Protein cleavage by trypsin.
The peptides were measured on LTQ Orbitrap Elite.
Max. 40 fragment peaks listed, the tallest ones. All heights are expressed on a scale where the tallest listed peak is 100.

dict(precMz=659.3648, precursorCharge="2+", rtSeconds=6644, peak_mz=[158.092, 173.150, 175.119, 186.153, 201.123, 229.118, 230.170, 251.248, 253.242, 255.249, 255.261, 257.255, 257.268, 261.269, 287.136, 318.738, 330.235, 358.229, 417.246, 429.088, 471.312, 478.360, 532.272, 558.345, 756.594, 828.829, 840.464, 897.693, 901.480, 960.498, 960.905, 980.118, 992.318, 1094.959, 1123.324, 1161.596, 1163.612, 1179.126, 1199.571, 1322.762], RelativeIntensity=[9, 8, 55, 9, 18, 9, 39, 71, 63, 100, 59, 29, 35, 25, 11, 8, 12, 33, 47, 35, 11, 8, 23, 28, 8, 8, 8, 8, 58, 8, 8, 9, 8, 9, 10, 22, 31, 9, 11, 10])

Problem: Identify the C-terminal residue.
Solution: Arginine, symbol R.

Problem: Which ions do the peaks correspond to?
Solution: y1 = 175.119; y3 = 417.246; y4 = 532.272; y8 = 960.498; b1 = 358.229; b2 = 471.312; b3 = 558.345; b6 = 901.480; y1-NH3 = 158.092; y2-NH3 = 287.136; a1 = 330.235; tag ion = 230.170

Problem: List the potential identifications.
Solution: (tmt)-QLSLDDIER
Match probability: 0.99

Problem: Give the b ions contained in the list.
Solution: b1, b2, b3 and b6.